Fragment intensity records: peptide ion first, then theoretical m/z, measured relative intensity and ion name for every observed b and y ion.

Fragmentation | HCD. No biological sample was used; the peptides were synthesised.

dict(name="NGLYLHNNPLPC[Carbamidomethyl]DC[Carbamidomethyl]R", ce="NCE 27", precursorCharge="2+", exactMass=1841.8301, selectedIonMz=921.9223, data={175.119: (10, "y1"), 285.156: (30, "b3"), 335.150: (90, "y2"), 448.219: (15, "b4"), 561.303: (10, "b5"), 641.774: (50, "y10^2+"), 698.316: (35, "y11^2+"), 707.260: (100, "y5"), 779.848: (30, "y12^2+"), 812.405: (10, "b7"), 864.901: (10, "y14^2+"), 917.397: (75, "y7"), 926.448: (50, "b8"), 1031.440: (35, "y8"), 1136.585: (60, "b10"), 1145.483: (55, "y9"), 1282.542: (55, "y10"), 1395.626: (10, "y11"), 1508.695: (65, "b13")})

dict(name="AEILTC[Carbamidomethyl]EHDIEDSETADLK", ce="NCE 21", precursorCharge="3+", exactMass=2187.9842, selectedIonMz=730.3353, data={147.113: (1, "y1"), 201.087: (46, "b2"), 260.197: (6, "y2"), 314.171: (31, "b3"), 427.255: (10, "b4"), 446.261: (2, "y4"), 504.230: (2, "y9^2+"), 528.303: (3, "b5"), 535.235: (1, "b9^2+"), 547.309: (4, "y5"), 591.777: (4, "b10^2+"), 656.298: (5, "b11^2+"), 676.351: (3, "y6"), 686.815: (2, "y12^2+"), 713.811: (3, "b12^2+"), 751.336: (4, "y13^2+"), 757.327: (1, "b13^2+"), 763.383: (5, "y7"), 821.849: (1, "b14^2+"), 831.352: (21, "y14^2+"), 878.410: (8, "y8"), 881.875: (92, "y15^2+"), 938.417: (100, "y16^2+"), 965.405: (2, "b17^2+"), 994.959: (95, "y17^2+"), 1007.453: (8, "y9"), 1059.481: (2, "y18^2+"), 1069.462: (2, "b9"), 1120.537: (1, "y10"), 1182.546: (1, "b10"), 1235.564: (1, "y11")})

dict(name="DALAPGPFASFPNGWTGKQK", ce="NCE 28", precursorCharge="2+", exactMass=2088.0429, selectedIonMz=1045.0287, data={300.155: (23, "b3"), 371.193: (10, "b4"), 460.288: (2, "y4"), 561.336: (3, "y5"), 782.899: (8, "y14^2+"), 804.436: (2, "y7"), 811.410: (5, "y15^2+"), 859.936: (100, "y16^2+"), 895.455: (15, "y17^2+"), 987.515: (3, "y19^2+"), 1015.532: (15, "y9"), 1074.526: (2, "b11"), 1162.600: (3, "y10"), 1249.632: (5, "y11"), 1718.865: (7, "y16")})

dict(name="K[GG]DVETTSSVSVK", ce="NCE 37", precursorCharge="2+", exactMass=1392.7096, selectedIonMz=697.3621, data={147.113: (68, "y1"), 246.181: (32, "y2"), 333.213: (100, "y3"), 358.172: (54, "b2"), 432.282: (32, "y4"), 457.241: (41, "b3"), 519.314: (27, "y5"), 586.283: (15, "b4"), 606.346: (41, "y6"), 687.331: (8, "b5"), 707.393: (48, "y7"), 788.378: (6, "b6"), 808.441: (85, "y8"), 875.411: (6, "b7"), 937.484: (96, "y9"), 962.443: (11, "b8"), 1036.552: (93, "y10"), 1151.579: (66, "y11")})

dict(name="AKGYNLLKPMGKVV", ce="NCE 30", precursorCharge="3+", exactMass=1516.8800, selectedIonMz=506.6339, data={118.086: (46, "y1"), 200.139: (48, "b2"), 217.155: (26, "y2"), 315.686: (38, "y6^2+"), 420.224: (21, "b4"), 533.312: (16, "y5"), 630.364: (91, "y6"), 631.370: (30, "y11^2+"), 647.351: (33, "b6"), 651.374: (82, "b12^2+"), 659.881: (100, "y12^2+"), 700.908: (16, "b13^2+"), 723.929: (11, "y13^2+"), 758.459: (26, "y7"), 760.435: (40, "b7"), 888.530: (19, "b8")})

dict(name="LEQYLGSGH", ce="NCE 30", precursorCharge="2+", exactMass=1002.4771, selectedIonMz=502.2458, data={156.077: (30, "y1"), 213.098: (20, "y2"), 235.622: (7, "y5^2+"), 243.134: (60, "b2"), 300.130: (15, "y3"), 357.152: (100, "y4"), 371.193: (36, "b3"), 381.182: (7, "y7^2+"), 470.236: (69, "y5"), 534.256: (7, "b4"), 633.299: (68, "y6"), 761.358: (35, "y7")})

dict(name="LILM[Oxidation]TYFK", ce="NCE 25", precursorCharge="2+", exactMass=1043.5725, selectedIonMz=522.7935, data={147.113: (3, "y1"), 227.175: (31, "b2"), 294.181: (3, "y2"), 340.259: (2, "b3"), 409.709: (14, "y6^2+"), 457.245: (2, "y3"), 466.252: (4, "y7^2+"), 558.292: (5, "y4"), 705.328: (13, "y5"), 818.412: (100, "y6"), 931.496: (10, "y7")})

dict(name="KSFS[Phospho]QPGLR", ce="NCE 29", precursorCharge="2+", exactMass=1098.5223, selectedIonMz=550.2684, data={175.119: (24, "y1"), 216.134: (18, "b2"), 288.203: (5, "y2"), 363.203: (13, "b3"), 442.277: (100, "y4"), 570.336: (38, "y5"), 737.334: (11, "y6"), 884.403: (12, "y7"), 971.435: (39, "y8")})